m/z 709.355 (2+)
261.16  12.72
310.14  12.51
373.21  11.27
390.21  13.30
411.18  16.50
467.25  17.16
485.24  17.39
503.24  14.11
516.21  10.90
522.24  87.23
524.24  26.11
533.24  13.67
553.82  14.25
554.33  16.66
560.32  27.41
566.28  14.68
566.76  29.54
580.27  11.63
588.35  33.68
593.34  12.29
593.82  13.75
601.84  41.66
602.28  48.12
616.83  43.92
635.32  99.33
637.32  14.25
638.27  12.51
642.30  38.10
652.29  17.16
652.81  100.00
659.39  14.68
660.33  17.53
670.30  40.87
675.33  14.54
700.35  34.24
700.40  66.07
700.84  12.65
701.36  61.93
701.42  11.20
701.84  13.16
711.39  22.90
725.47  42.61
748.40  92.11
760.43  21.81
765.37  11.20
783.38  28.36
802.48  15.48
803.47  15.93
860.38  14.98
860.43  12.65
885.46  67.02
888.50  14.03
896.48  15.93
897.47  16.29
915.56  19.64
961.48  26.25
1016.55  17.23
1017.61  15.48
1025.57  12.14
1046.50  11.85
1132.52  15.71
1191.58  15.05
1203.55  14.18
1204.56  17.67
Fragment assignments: 373.21 is b4, 411.18 is internal C(cam)HL, 522.24 is y4, 533.24 is b5, 566.76 is y9^2, 602.28 is y10^2, 635.32 is y5, 642.30 is a6, 652.29 is b6-H2O, 652.81 is y11^2, 670.30 is b6, 700.35 is parent-H2O^2, 700.84 is parent-NH3^2, 748.40 is y6, 765.37 is b7-H2O, 783.38 is b7, 885.46 is y7, 896.48 is b8, 1132.52 is y9, 1203.55 is y10, 1204.56 is y10 M+1
Proposed peptides:
* LTASC(cam)HLITMDR | 0.99
PTMs: carbamidomethylation on C5 | Formula: C58H100N18O19S2 | Intensity explained: 48% | Measured neutral mass: 1416.695 Da

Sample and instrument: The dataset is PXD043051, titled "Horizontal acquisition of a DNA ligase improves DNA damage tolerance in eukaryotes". Sample source (organism): Adineta vaga. Recorded for this sample: material: whole animal soluble protein extract. Proteins were cut into peptides with trypsin. Acquired on timsTOF Pro.